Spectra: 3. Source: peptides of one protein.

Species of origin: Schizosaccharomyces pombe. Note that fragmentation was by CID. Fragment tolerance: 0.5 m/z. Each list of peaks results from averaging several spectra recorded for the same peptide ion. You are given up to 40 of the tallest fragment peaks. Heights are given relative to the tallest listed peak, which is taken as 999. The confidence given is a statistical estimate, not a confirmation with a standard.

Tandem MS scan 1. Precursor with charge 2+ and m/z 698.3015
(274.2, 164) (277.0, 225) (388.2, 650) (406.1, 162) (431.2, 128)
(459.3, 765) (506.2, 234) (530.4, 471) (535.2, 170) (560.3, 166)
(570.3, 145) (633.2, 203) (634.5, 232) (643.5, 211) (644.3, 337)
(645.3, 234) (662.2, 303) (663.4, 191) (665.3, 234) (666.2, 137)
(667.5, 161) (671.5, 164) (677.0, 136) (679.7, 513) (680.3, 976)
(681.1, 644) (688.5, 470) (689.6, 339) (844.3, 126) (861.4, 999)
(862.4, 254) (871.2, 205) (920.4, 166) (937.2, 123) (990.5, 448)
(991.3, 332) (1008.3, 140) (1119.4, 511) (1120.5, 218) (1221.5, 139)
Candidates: {"FEEEC[Carbamidomethyl]GNAANVR": "near certain, 99%"}
Peak annotations: y8 = 861.4; y4 = 459.3; y3 = 388.2; y10 = 1119.4; y5 = 530.4; y9 = 990.5; y6 = 644.3; y8 iso1 = 862.4; b2 = 277.0; y10 iso1 = 1120.5; b4 = 535.2; y10(2+) = 560.3; b8-NH3 = 920.4; y2 = 274.2; b3 = 406.1; b9 = 1008.3; b11 = 1221.5; y8(2+) = 431.2; y8-NH3 = 844.3; b8 = 937.2

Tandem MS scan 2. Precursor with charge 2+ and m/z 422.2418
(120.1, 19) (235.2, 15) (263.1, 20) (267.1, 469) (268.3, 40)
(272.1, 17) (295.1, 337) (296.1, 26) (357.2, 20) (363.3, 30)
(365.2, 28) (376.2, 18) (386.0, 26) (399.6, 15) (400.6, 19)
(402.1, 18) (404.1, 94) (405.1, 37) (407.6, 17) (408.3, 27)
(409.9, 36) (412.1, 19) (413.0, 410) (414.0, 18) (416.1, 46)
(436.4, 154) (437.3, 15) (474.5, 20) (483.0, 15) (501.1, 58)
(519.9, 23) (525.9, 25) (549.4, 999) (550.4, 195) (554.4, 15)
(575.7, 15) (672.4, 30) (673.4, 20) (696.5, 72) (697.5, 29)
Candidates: {"FFIAFAK": "near certain, 98%"}
Peak annotations: y5 = 549.4; a2 = 267.1; precursor-H2O(2+) = 413.0; b2 = 295.1; y5 iso1 = 550.4; y4 = 436.4; y6 = 696.5; y3 = 365.2; b3 = 408.3; y4 iso1 = 437.3

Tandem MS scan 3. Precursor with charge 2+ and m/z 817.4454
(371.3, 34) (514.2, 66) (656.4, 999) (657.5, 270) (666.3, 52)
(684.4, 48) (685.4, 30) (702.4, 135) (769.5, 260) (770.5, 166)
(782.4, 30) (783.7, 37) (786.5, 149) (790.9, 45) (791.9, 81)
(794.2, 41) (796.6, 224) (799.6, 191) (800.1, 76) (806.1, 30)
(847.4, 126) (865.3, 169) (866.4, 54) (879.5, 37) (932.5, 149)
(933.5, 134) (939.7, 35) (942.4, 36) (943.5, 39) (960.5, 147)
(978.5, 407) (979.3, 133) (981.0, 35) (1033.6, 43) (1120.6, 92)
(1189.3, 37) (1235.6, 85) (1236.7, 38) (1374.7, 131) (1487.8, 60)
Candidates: {"ALDVDSTYIPLWLK": "near certain, 99%"}
Peak annotations: y5 = 656.4; b9 = 978.5; y5 iso1 = 657.5; y6 = 769.5; b8 = 865.3; y6 iso1 = 770.5; y7 = 932.5; b9-H2O = 960.5; b7 = 702.4; b12 = 1374.7; b8-H2O = 847.4; y9 = 1120.6; y10 = 1235.6; b5 = 514.2; b13 = 1487.8; b8 iso1 = 866.4; b7-H2O = 684.4; y8 = 1033.6; y10 iso1 = 1236.7; a4 = 371.3; y13(2+) = 782.4

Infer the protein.
Pre-mRNA-splicing factor cwf4 (cwf4, P87312).

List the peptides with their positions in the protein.
ALDVDSTYIPLWLK (96-109), FEEECGNAANVR (213-224), FFIAFAK (243-249).

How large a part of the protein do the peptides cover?
5% coverage, from 33 of 674 residues.